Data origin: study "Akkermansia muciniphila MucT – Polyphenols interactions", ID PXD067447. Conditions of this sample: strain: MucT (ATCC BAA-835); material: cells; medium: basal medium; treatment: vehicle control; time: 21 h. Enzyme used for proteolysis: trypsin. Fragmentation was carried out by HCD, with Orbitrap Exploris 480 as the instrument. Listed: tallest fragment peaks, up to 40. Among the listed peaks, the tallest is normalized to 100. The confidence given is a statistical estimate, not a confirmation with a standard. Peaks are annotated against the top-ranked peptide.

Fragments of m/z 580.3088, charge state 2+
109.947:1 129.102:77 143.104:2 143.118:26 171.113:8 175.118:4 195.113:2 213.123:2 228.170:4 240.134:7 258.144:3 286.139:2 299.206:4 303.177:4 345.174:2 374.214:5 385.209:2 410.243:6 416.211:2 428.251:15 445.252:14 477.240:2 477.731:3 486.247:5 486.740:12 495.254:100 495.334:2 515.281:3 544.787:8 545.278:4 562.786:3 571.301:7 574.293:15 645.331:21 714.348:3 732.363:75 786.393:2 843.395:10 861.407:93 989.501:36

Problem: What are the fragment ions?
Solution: a(2) = 143.12, b(2) = 171.11, y(1) = 175.12, int. VK = 228.17, int. KE-H2O = 240.13, int. KE = 258.14, b(3) = 299.21, y(3) = 303.18, int. KES = 345.17, y(4) = 374.21, b(4)-H2O = 410.24, int. KESA = 416.21, b(4) = 428.25, y(5) = 445.25, y(10)-H2O++ = 486.25, y(10)-NH3++ = 486.74, y(10)++ = 495.25, b(5) = 515.28, y(11)++ = 544.79, precursor-H2O++ = 571.30, y(6) = 574.29, y(7) = 645.33, y(8)-H2O = 714.35, y(8) = 732.36, b(8) = 786.39, y(9)-H2O = 843.40, y(9) = 861.41, y(10) = 989.50

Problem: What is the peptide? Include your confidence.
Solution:
1. AVKESAEAAGAR	0.99

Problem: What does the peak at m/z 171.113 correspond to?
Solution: The identity of the m/z 171.113 peak is b(2): the first 2 residues (AV), charge 1+.

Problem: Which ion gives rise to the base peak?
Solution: m/z 495.254 is labelled y(10)++, which refers to the last 10 residues (KESAEAAGAR), charge 2+.

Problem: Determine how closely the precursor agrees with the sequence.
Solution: By calculation the m/z is 580.3069, which means an error of +3.2 ppm.

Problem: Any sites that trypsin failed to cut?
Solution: The peptide has 1, after K3.